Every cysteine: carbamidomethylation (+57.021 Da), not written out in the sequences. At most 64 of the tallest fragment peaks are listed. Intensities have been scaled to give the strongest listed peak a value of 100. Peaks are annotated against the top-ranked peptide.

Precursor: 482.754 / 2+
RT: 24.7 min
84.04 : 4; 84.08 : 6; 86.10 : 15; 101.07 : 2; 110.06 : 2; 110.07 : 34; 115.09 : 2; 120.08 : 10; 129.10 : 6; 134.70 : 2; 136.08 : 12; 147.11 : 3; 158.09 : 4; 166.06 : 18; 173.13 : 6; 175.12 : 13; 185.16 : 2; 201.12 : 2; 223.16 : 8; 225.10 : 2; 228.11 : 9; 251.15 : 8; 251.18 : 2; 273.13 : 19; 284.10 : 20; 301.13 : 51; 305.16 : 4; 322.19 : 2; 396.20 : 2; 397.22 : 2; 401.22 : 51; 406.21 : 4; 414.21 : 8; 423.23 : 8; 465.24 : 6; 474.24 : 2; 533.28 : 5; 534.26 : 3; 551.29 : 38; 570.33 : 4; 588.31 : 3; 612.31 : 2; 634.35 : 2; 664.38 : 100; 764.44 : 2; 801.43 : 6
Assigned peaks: y5 at 664.38 | y6²⁺ at 401.22 | b2 at 301.13 | y4 at 551.29 | imm H at 110.07 | a2 at 273.13 | imm L/I at 86.10 | y1 at 175.12 | imm Y at 136.08 | imm F at 120.08 | int HL at 251.15 | int HL-CO at 223.16 | b3 at 414.21 | y3 at 423.23 | y6 at 801.43 | y4-H2O at 533.28 | y1-NH3 at 158.09 | y3-NH3 at 406.21 | y2-NH3 at 305.16 | imm Q-NH3 at 84.04 | y4-NH3 at 534.26 | y2 at 322.19 | imm Q at 101.07 | parent-NH3²⁺ at 474.24 | b3-H2O at 396.20
Likeliest peptide: YHLQTFR
Match confidence: high
Alternatives: nothing close
Modifications: none
Molecular formula: C45H65N13O11
Species: Toxoplasma gondii
Observed mass: 963.493 Da

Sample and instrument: The sample was obtained from Toxoplasma gondii ME49. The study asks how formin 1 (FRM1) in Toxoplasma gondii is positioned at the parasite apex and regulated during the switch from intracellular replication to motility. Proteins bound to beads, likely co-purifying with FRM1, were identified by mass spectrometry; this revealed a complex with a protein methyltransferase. Conditions of this sample: strain: ME49; extract: in-gel tryptic digest. Digestion: trypsin. These spectra were measured on Orbitrap Eclipse.